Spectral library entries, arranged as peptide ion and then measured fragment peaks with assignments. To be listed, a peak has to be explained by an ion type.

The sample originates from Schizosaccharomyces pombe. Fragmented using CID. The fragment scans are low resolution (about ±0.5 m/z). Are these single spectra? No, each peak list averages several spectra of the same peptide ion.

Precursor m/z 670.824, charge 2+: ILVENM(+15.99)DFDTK
227.10   20 <b2>
248.20   18 <y2>
363.30   13 <y3>
455.40   12 <b4>
510.30   11 <y4>
558.00   100 <y9(2+)>
661.60   85 <precursor-H2O(2+)>
716.50   12 <b6>
772.30   15 <y6>
886.30   49 <y7>
887.40   15 <y7 M+1>
1015.50   53 <y8>
1016.50   29 <y8 M+1>
1093.50   29 <b9>
1094.50   16 <b9 M+1>
1114.40   86 <y9>
1115.50   28 <y9 M+1>
Match probability: 99%

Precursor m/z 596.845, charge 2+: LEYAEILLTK
215.10   10 <a2>
243.10   20 <b2>
361.30   12 <y3>
406.20   5 <b3>
474.40   13 <y4>
475.90   5 <y8(2+)>
587.70   62 <precursor-H2O(2+)>
716.40   14 <y6>
717.60   4 <y6 M+1>
719.30   10 <b6>
787.50   22 <y7>
788.40   5 <y7 M+1>
832.50   13 <b7>
945.50   7 <b8>
950.50   100 <y8>
951.50   16 <y8 M+1>
1079.50   5 <y9>
Match probability: 99%